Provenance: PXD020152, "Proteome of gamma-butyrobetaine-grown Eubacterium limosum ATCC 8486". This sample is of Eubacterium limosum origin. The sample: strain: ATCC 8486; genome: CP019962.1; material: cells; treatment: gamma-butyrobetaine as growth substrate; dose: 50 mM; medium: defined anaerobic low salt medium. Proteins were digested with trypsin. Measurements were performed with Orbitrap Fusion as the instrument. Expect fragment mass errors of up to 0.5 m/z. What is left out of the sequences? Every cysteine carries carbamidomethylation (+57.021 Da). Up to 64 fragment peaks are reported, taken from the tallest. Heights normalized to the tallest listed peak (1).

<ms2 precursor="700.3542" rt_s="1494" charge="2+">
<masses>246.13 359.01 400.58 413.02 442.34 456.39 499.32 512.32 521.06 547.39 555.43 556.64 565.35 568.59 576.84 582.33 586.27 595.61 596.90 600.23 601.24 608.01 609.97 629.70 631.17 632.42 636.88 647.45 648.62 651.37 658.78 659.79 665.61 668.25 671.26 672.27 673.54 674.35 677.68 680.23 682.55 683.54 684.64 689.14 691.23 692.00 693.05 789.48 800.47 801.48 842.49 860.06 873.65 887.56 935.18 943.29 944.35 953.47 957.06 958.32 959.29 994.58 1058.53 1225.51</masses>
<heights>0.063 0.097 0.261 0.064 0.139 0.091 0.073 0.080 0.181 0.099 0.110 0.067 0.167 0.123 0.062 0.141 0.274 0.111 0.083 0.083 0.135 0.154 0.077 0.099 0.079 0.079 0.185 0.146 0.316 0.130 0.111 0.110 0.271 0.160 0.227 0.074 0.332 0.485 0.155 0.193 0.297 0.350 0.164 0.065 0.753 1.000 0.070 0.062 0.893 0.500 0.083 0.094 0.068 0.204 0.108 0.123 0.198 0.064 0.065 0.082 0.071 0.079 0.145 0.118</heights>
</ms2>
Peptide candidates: {"LDINGSPM(ox)NPVAR": "99%"}
Formula: C58H98N18O20S
Theoretical neutral mass: 1398.6925 Da
Precursor neutral mass: 1398.694 Da
Peak identities: 246.13 (y2) | 442.34 (y4) | 800.47 (y7) | 887.56 (y8) | 944.35 (y9) | 1058.53 (y10) | 586.27 (y11^2+) | 456.39 (b4) | 600.23 (b6) | 958.32 (b9) | 1225.51 (b12) | 582.33 (b6-H2O) | 680.23 (b7-NH3) | 691.23 (parent-H2O^2+) | 801.48 (y7 13C)